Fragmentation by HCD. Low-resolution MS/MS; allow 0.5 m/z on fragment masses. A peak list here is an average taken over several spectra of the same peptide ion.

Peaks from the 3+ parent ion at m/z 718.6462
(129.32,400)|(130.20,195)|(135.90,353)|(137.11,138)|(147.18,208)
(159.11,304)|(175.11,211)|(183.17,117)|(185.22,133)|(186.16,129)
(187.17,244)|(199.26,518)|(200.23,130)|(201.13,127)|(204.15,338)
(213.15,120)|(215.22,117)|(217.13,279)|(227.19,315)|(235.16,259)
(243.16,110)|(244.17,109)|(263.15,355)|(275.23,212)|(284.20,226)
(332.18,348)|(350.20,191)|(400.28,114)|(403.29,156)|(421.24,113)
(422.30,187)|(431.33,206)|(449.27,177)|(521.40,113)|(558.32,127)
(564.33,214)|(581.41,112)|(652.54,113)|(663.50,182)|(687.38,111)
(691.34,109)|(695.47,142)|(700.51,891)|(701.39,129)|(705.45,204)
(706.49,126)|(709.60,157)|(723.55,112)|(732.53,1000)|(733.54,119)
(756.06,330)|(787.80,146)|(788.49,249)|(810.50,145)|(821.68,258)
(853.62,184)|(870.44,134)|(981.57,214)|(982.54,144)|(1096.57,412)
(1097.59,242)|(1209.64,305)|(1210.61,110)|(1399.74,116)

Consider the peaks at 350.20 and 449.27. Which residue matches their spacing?
The gap is 99.07, which matches valine (V), residue mass 99.07.

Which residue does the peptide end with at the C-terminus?
Lysine [K].

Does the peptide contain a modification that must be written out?
Yes. To report: carbamidomethylation on C9, carbamidomethylation on C11 and oxidation on M12.

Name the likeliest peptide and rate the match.
FDSVLEPGC(cam)HC(cam)M(ox)PWFAGK - high

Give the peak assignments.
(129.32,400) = unassigned|(130.20,195) = unassigned|(135.90,353) = unassigned|(137.11,138) = unassigned|(147.18,208) = y1
(159.11,304) = imm W|(175.11,211) = unassigned|(183.17,117) = unassigned|(185.22,133) = unassigned|(186.16,129) = unassigned
(187.17,244) = y2-NH3|(199.26,518) = unassigned|(200.23,130) = unassigned|(201.13,127) = unassigned|(204.15,338) = y2
(213.15,120) = unassigned|(215.22,117) = unassigned|(217.13,279) = unassigned|(227.19,315) = unassigned|(235.16,259) = a2
(243.16,110) = unassigned|(244.17,109) = unassigned|(263.15,355) = b2|(275.23,212) = y3|(284.20,226) = unassigned
(332.18,348) = b3-H2O|(350.20,191) = b3|(400.28,114) = unassigned|(403.29,156) = unassigned|(421.24,113) = a4
(422.30,187) = y4|(431.33,206) = b4-H2O|(449.27,177) = b4|(521.40,113) = unassigned|(558.32,127) = unassigned
(564.33,214) = unassigned|(581.41,112) = unassigned|(652.54,113) = unassigned|(663.50,182) = unassigned|(687.38,111) = y6-H2O
(691.34,109) = b6|(695.47,142) = unassigned|(700.51,891) = unassigned|(701.39,129) = unassigned|(705.45,204) = y6
(706.49,126) = unassigned|(709.60,157) = unassigned|(723.55,112) = unassigned|(732.53,1000) = y12(2+)|(733.54,119) = unassigned
(756.06,330) = unassigned|(787.80,146) = unassigned|(788.49,249) = b7|(810.50,145) = unassigned|(821.68,258) = unassigned
(853.62,184) = y14(2+)|(870.44,134) = unassigned|(981.57,214) = unassigned|(982.54,144) = unassigned|(1096.57,412) = unassigned
(1097.59,242) = unassigned|(1209.64,305) = unassigned|(1210.61,110) = unassigned|(1399.74,116) = unassigned

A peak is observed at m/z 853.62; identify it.
The ion at m/z 853.62 is y14(2+), corresponding to the last 14 residues (LEPGCHCMPWFAGK), charge 2+.

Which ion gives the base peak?
The m/z 732.53 peak is y12(2+), meaning the last 12 residues (PGCHCMPWFAGK), charge 2+.

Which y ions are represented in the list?
y1, y2, y3, y4, y6, y12 and y14.